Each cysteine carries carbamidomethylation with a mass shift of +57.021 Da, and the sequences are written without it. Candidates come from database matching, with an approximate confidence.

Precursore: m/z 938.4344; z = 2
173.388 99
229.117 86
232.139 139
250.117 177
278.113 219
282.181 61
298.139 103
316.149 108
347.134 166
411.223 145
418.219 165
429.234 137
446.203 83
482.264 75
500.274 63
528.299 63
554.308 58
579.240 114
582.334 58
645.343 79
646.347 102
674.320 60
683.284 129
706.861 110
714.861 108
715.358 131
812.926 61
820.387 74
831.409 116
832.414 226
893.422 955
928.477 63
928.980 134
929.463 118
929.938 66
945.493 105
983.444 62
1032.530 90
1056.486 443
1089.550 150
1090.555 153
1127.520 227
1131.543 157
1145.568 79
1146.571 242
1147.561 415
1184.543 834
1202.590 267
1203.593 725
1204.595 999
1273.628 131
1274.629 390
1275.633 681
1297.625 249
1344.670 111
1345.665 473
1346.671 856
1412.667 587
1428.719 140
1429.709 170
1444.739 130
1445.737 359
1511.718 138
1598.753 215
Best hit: NYSVDLGAYPLGSCTMK
Assignment confidence: very high, 99%
Molecular formula: C81H126N20O27S2
Calculated mass: 1874.8543 Da
Precursor mass error: -0.0 ppm
Backbone bonds with an ion: 8 of 16
Taxon: Ferrimicrobium acidiphilum
Observed mass: 1874.854 Da
Residues whose order the peaks leave open: N1-Y2, V4-D5, P10-L11, G12-K17
Peak identities:
173.388 99 [?]
229.117 86 [?]
232.139 139 [?]
250.117 177 [a2]
278.113 219 [b2]
282.181 61 [?]
298.139 103 [?]
316.149 108 [?]
347.134 166 [b3-H2O]
411.223 145 [?]
418.219 165 [?]
429.234 137 [?]
446.203 83 [b4-H2O]
482.264 75 [?]
500.274 63 [?]
528.299 63 [?]
554.308 58 [?]
579.240 114 [b5]
582.334 58 [?]
645.343 79 [?]
646.347 102 [?]
674.320 60 [b6-H2O]
683.284 129 [y6]
706.861 110 [?]
714.861 108 [?]
715.358 131 [?]
812.926 61 [?]
820.387 74 [b8]
831.409 116 [?]
832.414 226 [?]
893.422 955 [y8]
928.477 63 [?]
928.980 134 [?]
929.463 118 [?]
929.938 66 [?]
945.493 105 [?]
983.444 62 [b9]
1032.530 90 [?]
1056.486 443 [y9]
1089.550 150 [?]
1090.555 153 [?]
1127.520 227 [y10]
1131.543 157 [?]
1145.568 79 [?]
1146.571 242 [?]
1147.561 415 [?]
1184.543 834 [y11]
1202.590 267 [?]
1203.593 725 [?]
1204.595 999 [?]
1273.628 131 [?]
1274.629 390 [?]
1275.633 681 [?]
1297.625 249 [y12]
1344.670 111 [?]
1345.665 473 [?]
1346.671 856 [?]
1412.667 587 [?]
1428.719 140 [?]
1429.709 170 [?]
1444.739 130 [?]
1445.737 359 [?]
1511.718 138 [y14]
1598.753 215 [y15]

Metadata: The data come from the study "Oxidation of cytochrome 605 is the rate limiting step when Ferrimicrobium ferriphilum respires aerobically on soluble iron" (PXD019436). The sample material stems from Ferrimicrobium acidiphilum DSM 19497. Experimental condition: run type: fraction series; strain: DSM 19497; material: cells; fraction: basic reverse phase fraction 11. Protease for the digest: trypsin. The instrument was Orbitrap Fusion, and the fragmentation method was HCD.